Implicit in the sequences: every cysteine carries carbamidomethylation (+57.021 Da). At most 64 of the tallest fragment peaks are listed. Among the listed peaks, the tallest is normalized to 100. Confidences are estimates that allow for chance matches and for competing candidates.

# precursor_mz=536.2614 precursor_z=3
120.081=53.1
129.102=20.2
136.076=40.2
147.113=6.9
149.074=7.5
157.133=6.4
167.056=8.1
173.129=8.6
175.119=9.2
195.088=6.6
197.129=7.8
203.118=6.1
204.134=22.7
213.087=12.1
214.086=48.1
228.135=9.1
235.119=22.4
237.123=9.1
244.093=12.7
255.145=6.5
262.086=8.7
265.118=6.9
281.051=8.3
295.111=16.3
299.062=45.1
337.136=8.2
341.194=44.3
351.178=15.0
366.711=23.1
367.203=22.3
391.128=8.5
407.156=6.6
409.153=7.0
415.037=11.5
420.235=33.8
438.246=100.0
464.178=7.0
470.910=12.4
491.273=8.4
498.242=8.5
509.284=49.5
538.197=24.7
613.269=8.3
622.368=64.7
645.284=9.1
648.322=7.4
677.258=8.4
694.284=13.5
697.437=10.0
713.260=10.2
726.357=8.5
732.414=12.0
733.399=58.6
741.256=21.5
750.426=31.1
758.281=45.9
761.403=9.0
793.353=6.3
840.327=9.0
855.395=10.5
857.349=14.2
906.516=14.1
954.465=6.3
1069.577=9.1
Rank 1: FM[Oxidation]NEYGVQLAPHGK
Confidence: secure
Could also be: none found
Modifications: oxidation on M2
Share of listed intensity explained: 69%
Cleavages seen: 12 of 13
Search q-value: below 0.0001
Taxon: Cupriavidus necator
Precursor neutral mass: 1605.762 Da
Annotation:
  147.113 y1
  204.134 y2
  341.194 y3
  438.246 y4
  509.284 y5
  255.145 y5++
  622.368 y6
  750.426 y7
  906.516 y9
  1069.577 y10
  295.111 b2
  409.153 b3
  538.197 b4
  758.281 b6
  857.349 b7
  129.102 y1-H2O
  420.235 y4-H2O
  733.399 y7-NH3
  367.203 y7-NH3++
  648.322 y12-NH3++
  694.284 b6-CH4SO
  741.256 b6-NH3
  793.353 b7-CH4SO
  840.327 b7-NH3
  195.088 HG internal
  228.135 VQ internal
  235.119 PH internal
  244.093 NE internal
  262.086 M[Oxidation]N internal
  391.128 M[Oxidation]NE internal
  407.156 NEY internal
  464.178 NEYG internal
  120.081 imm F
  136.076 imm Y
Another precursor seems to contribute: MQTYEVELDGHER/3 at m/z 536.24, with y1 175.119, y4 498.242, y5 613.269, y6 726.357, y7 855.395, y8 954.465

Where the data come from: Sample: Cupriavidus necator H16. Sample details: strain: H16 (DSM 428); genome: GCA_000009285.2; material: whole cells; setting: chemostat steady state; medium: minimal medium, ammonium limitation (fructose carbon source); dilution rate: 0.25 per hour. Proteins were digested with trypsin. Mass spectrometer Q Exactive HF, fragmentation HCD.